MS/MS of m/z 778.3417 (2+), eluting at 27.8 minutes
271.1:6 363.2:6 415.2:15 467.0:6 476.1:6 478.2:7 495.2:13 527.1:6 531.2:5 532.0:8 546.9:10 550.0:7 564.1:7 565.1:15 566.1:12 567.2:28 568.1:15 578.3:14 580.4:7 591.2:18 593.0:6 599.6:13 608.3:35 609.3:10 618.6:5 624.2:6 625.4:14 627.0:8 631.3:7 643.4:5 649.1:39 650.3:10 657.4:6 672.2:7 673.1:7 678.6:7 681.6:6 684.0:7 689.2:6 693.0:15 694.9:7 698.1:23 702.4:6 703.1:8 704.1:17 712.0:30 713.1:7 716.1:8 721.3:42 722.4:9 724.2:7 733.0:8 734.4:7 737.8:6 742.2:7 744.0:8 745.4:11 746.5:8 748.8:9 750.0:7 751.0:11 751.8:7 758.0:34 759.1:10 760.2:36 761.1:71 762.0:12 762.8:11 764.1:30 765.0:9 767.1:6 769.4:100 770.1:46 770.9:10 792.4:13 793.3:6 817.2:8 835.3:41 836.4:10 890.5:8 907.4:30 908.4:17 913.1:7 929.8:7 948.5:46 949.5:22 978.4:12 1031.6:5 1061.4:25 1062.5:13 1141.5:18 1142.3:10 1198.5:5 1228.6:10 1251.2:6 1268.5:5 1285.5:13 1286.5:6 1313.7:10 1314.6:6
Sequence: NGADHLLADAYSGHD (prob. 99%)
Modifications: none; Theoretical neutral mass: 1554.6699 Da; Explained intensity: 52%; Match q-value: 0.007; Cleavage: one end was not made by the enzyme; Order not shown by the fragments: N1-G2
Marked peaks:
mz,ion
271.1,y2
415.2,y4
478.2,b5-17
495.2,b5
531.2,y10^2
578.3,y5
591.2,b6-17
608.3,b6
609.3,b6+i
631.3,y6-18
649.1,y6
657.4,y12^2
693.0,y13^2
712.0,b14^2
721.3,b7 or y14^2
764.1,y7
765.0,y7+i
769.4,p-18^2
792.4,b8
793.3,b8+i
817.2,y8-18
835.3,y8
836.4,y8+i
890.5,b9-17
907.4,b9
908.4,b9+i
948.5,y9
949.5,y9+i
978.4,b10
1061.4,y10
1062.5,y10+i
1141.5,b11
1142.3,b11+i
1198.5,y11
1228.6,b12
1268.5,b13-17
1285.5,b13
1286.5,b13+i
1313.7,y12
1314.6,y12+i

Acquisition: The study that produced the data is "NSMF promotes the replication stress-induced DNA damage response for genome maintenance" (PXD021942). The origin of the sample is Homo sapiens. Experimental condition: strain: HEK293T; material: cell lysate; extract: FLAG-M2 immunoprecipitation, in-gel digest. Enzyme: trypsin. Which instrument and fragmentation? Orbitrap Fusion Lumos and CID. Fragment tolerance: 0.5 m/z.